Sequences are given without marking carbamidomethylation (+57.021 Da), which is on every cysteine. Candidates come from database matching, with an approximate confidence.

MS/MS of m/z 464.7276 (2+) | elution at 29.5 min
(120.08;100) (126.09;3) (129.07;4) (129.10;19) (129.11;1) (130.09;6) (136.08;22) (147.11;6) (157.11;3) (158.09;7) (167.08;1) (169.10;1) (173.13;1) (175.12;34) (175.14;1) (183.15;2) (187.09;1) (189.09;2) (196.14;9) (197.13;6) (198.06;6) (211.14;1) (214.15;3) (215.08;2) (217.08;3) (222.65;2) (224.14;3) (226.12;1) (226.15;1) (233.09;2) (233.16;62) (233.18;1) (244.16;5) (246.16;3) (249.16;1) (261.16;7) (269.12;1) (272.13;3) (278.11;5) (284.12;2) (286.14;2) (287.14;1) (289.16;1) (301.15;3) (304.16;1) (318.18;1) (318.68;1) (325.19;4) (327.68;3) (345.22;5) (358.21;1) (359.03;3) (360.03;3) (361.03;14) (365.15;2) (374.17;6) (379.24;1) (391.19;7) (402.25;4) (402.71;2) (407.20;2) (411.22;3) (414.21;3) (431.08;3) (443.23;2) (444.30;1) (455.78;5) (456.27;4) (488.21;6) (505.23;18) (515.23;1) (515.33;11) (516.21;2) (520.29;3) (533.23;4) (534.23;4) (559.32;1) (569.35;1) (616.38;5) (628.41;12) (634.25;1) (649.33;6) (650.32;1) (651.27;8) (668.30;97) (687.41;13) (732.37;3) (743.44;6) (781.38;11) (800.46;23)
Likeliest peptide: FIYNSER
Confidence: firm, 99%
Calculated monoisotopic mass: 927.4450 Da; Matched intensity: 60%; Cleavages seen: 6 of 6; Protein match: DNA polymerase epsilon subunit 2 (Pole2, O54956); Protein positions: 97-103
Fragment ions:
120.08 → Imm-F
129.11 → Imm-R
136.08 → Imm-Y
157.11 → y_1-H2O
158.09 → y_1-NH3
175.12 → y_1
189.09 → internal-SE-CO
217.08 → internal-SE
233.16 → a_2
261.16 → b_2
278.11 → internal-YN
287.14 → y_2-NH3
304.16 → y_2
365.15 → internal-YNS
374.17 → y_3-NH3
391.19 → y_3
488.21 → y_4-NH3
505.23 → y_4
651.27 → y_5-NH3
668.30 → y_5
781.38 → y_6
Another precursor seems to contribute: KGDLLLNR (2+, m/z 464.78): y_2 289.16, b_3 301.15, y_4 515.33, y_5 628.41, y_6 743.44, y_7 800.46

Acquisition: The sample derives from Mus musculus. Experimental condition: material: male germ cells; fraction: fraction 3. Protein cleavage by trypsin. Run on Q Exactive HF, fragmented with HCD.